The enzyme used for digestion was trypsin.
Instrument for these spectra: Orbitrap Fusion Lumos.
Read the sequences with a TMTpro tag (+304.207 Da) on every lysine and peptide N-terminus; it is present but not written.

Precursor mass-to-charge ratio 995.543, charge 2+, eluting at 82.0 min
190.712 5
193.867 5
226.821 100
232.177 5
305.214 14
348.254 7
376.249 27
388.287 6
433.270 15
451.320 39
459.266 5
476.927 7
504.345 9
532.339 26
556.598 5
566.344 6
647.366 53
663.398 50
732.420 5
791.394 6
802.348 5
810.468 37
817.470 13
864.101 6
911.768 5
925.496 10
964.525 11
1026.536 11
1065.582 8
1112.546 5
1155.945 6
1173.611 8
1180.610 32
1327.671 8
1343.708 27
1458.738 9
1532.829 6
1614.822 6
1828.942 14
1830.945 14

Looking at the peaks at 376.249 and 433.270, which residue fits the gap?
Subtraction gives 57.021, which matches the residue mass of glycine (G) (57.021).

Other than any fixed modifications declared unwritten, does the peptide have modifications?
No modification to report.

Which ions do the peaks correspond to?
451.32: y1, 566.34: y2, 663.40: y3, 810.47: y4, 925.50: y5, 1026.54: y6, 1173.61: y7, 1343.71: y9, 1458.74: y10, 1614.82: y12, 376.25: b1, 433.27: b2, 532.34: b3, 647.37: b4, 817.47: b6, 1065.58: b8, 1180.61: b9, 1327.67: b10, 348.25: a1, 504.35: a3, 305.21: whole tag

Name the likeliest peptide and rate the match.
AGVDGLFTDFPDK
Match probability: 99%
Not ruled out: none found

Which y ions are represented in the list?
y1, y2, y3, y4, y5, y6, y7, y9, y10 and y12.

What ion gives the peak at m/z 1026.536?
The ion y6 gives the peak at m/z 1026.536; it corresponds to the last 6 residues (TDFPDK), charge 1+.